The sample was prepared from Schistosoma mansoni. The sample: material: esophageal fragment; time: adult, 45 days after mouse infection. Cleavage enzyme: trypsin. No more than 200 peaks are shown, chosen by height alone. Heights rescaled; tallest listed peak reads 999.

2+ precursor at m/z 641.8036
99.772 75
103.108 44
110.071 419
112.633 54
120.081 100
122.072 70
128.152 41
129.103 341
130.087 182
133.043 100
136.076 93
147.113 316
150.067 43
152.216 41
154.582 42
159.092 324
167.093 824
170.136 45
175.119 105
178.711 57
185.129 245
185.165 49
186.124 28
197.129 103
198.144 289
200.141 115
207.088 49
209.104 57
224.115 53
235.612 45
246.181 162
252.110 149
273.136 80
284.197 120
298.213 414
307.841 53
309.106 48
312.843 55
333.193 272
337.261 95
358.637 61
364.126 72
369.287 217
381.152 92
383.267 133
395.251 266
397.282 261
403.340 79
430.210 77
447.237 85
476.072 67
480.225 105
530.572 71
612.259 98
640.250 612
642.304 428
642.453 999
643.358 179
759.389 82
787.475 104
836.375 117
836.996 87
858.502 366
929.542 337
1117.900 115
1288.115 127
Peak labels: 147.113 y1+, 333.193 y2+, 447.237 y3+, 252.110 b2+, 381.152 b3+, 480.225 b4+, 836.375 b7+, 129.103 y1-H2O+, 130.087 y1-NH3+, 430.210 y3-NH3+, 167.093 a1+, 224.115 a2+, 110.071 imm H, 133.043 imm C(cam), 159.092 imm W
Top hit: H(+57.02)GEVC(+57.02)PVNWK [less likely]; else (+57.02)-HGEVC(+57.02)PVNWK [less likely]
Precursor neutral mass: 1281.593 Da